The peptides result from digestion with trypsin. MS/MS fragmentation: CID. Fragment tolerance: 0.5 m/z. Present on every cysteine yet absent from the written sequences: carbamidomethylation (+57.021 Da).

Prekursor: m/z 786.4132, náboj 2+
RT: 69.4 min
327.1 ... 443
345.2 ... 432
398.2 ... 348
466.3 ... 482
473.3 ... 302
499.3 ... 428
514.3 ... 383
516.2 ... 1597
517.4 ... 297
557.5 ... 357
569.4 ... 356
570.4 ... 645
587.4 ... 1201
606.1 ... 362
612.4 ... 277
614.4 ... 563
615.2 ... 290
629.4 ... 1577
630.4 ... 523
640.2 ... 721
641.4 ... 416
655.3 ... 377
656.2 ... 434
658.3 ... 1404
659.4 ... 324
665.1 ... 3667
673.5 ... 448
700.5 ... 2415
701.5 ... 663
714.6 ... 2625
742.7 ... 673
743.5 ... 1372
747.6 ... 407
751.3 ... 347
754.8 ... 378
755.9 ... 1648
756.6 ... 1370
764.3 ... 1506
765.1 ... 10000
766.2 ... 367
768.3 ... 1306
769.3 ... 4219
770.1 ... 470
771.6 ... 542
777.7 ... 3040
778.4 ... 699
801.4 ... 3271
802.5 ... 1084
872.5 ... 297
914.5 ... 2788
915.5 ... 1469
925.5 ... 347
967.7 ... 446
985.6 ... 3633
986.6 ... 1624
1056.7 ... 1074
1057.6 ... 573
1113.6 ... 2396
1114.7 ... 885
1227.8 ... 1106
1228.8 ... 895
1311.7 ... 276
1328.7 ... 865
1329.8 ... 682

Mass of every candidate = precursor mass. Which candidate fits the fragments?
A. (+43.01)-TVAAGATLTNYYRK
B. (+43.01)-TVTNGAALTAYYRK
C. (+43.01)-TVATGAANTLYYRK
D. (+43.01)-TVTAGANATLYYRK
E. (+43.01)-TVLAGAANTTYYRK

Chosen: B ((+43.01)-TVTNGAALTAYYRK). The counts of b and y ions that match are 8 for A, 20 for B, 9 for C, 13 for D and 6 for E.

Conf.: fairly high
Labelled peaks:
327.1 b3-H2O
345.2 b3
466.3 y3
499.3 b5-NH3
516.2 b5
517.4 b5 iso1
557.5 y10(2+)
569.4 b6-H2O
570.4 b6-NH3
587.4 b6
612.4 y4-NH3
614.4 y11(2+)
629.4 y4
658.3 b7
659.4 b7 iso1
665.1 y12(2+)
700.5 y5
701.5 y5 iso1
714.6 y13(2+)
777.7 precursor-H2O(2+)
801.4 y6
802.5 y6 iso1
872.5 b9
914.5 y7
915.5 y7 iso1
925.5 b10-H2O
967.7 y8-H2O
985.6 y8
986.6 y8 iso1
1056.7 y9
1057.6 y9 iso1
1113.6 y10
1114.7 y10 iso1
1227.8 y11
1228.8 y11 iso1
1311.7 y12-NH3
1328.7 y12
1329.8 y12 iso1